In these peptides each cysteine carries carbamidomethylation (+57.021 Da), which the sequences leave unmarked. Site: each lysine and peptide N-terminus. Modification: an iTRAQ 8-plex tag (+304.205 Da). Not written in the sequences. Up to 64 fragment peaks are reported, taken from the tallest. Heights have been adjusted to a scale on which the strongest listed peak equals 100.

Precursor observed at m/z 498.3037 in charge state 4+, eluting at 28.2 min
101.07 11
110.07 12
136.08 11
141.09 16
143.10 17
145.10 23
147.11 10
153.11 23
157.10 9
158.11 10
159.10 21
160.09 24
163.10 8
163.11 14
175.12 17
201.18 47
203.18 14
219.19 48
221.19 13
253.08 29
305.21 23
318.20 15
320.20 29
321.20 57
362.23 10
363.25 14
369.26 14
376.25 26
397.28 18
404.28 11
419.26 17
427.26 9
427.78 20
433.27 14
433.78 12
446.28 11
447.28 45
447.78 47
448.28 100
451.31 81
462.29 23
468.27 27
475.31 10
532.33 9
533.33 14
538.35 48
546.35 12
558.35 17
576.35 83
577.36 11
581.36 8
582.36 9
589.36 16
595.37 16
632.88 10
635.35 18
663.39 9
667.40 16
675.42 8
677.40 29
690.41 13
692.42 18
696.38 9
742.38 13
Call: KEGIDLSTSK (secure, 99%)
Calculated mass: 1989.1874 Da
Bonds covered: 8 of 9
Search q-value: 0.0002
From protein: Coatomer subunit beta (C7M84_009834, A0A3R7PHF2)
Protein positions: 705-714
Taxon: Penaeus vannamei
Order not shown by the fragments: I4-D5
Fragment matches: tag ion at 305.21, y3(2+) at 320.20, b1(2+) at 369.26, b2(2+) at 433.78, y1 at 451.31, b3(2+) at 462.29, y2 at 538.35, b5(2+) at 576.35, b6(2+) at 632.88, b7-H2O(2+) at 667.40

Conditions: The sample material stems from Penaeus vannamei. Conditions of this sample: material: hepatopancreas; treatment: white spot syndrome virus infection; time: 12 h post infection. Digestion was done with trypsin. Note that the instrument was Q Exactive HF.